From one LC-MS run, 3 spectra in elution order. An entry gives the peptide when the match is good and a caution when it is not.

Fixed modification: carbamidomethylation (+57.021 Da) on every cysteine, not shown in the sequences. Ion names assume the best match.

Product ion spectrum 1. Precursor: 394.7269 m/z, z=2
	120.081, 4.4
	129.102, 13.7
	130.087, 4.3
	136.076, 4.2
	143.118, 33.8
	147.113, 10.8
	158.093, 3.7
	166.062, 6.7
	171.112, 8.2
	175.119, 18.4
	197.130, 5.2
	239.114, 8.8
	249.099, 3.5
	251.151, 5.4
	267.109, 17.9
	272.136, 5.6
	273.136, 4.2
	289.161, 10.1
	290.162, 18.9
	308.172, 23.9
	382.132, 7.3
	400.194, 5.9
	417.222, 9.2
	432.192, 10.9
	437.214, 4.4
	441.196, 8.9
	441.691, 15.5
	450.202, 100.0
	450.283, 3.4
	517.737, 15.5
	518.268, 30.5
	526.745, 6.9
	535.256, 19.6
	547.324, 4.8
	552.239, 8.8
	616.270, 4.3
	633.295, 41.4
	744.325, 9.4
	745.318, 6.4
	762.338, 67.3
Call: not identified

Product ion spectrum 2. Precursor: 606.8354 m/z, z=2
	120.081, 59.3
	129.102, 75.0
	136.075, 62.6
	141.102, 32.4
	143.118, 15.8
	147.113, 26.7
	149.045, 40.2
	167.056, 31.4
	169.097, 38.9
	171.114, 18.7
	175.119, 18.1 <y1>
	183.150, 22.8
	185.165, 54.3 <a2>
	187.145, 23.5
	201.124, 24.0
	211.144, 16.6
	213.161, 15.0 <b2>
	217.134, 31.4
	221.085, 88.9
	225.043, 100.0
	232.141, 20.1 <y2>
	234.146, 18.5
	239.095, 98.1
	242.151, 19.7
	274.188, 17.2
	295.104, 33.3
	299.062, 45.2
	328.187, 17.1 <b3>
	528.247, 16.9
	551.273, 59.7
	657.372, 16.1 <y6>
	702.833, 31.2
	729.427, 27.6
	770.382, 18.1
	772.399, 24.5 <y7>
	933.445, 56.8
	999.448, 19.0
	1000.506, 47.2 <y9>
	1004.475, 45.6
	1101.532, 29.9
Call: VIDIDQSPIGR
Reliability: 90%
Other candidates: n/a
PTMs: none
Precursor error: +4.3 ppm
Cleavages seen: 6 of 10
Residues whose order the peaks leave open: V1-I2, Q6-I9

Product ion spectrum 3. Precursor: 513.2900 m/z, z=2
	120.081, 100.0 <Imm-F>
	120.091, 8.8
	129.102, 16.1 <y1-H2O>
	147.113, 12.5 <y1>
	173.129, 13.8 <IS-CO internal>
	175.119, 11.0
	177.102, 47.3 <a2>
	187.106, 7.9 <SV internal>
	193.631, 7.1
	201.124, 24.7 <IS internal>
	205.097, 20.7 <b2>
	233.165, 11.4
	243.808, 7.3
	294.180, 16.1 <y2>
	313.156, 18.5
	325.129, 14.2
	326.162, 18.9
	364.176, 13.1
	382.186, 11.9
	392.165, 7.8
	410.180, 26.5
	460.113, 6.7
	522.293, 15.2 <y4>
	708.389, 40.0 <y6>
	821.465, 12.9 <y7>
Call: GFISVLDFK
Reliability: 90%
Other candidates: n/a
PTMs: none
Precursor error: +6.0 ppm
Cleavages seen: 5 of 8
Residues whose order the peaks leave open: G1-F2, S4-V5, L6-D7

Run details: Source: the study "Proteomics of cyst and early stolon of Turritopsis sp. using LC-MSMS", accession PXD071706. Experimental condition: organism: Turritopsis sp; material: early stolon; treatment: mechanical injury. Protease used: trypsin. The instrument was LTQ Orbitrap, and the fragmentation method was HCD.